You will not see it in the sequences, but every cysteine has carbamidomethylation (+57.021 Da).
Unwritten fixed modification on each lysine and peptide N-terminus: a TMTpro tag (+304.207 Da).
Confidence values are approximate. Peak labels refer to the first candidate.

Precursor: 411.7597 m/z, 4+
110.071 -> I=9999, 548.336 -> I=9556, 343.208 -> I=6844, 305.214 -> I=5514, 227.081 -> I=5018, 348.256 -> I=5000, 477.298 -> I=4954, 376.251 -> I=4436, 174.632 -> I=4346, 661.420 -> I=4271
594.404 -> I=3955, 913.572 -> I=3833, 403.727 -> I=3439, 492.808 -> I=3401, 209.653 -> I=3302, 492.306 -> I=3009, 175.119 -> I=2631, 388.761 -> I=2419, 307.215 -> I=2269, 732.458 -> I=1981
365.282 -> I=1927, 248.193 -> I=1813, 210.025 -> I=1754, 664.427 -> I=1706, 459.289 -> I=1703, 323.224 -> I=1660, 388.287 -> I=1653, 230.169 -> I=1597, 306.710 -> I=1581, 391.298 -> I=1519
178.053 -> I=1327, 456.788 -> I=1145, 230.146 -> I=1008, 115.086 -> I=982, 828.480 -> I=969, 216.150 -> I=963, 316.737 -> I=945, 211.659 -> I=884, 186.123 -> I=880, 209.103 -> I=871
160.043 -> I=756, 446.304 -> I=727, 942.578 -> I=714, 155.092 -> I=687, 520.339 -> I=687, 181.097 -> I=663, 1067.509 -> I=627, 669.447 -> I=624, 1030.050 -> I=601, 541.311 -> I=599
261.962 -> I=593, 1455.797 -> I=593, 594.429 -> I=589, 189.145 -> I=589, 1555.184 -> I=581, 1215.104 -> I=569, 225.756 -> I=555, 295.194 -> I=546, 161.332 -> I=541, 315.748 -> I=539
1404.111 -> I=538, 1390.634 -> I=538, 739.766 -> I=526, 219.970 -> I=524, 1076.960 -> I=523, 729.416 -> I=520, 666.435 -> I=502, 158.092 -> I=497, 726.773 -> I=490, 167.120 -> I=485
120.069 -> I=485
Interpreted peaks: H immonium = 110.071 | b3 = 548.336 | y3 = 343.208 | intact tag = 305.214 | a1 = 348.256 | b2 = 477.298 | b1 = 376.251 | b4 = 661.420 | y6(2+) iso1 = 492.808 | y6(2+) = 492.306 | y1 = 175.119 | b5 = 732.458 | b2-H2O = 459.289 | y5(2+) = 456.788 | int(AH) = 209.103 | a3 = 520.339 | y1-NH3 = 158.092
Peptide: ATALAHKPAR
Reliability: confident
Alternatives: none
Elemental formula: C61[13C]14H128N18[15N]4O18 | Explained intensity: 49% | Backbone bonds with an ion: 7 of 9 | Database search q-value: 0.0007 | Observed mass: 1643.010 Da | Residues the ladder does not order: H6-K7, P8-A9

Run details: Cleavage enzyme: trypsin. Data were collected on Orbitrap Exploris 480. Peaks come from MaxQuant's processed lists, in which most multiply charged fragments are given as 1+.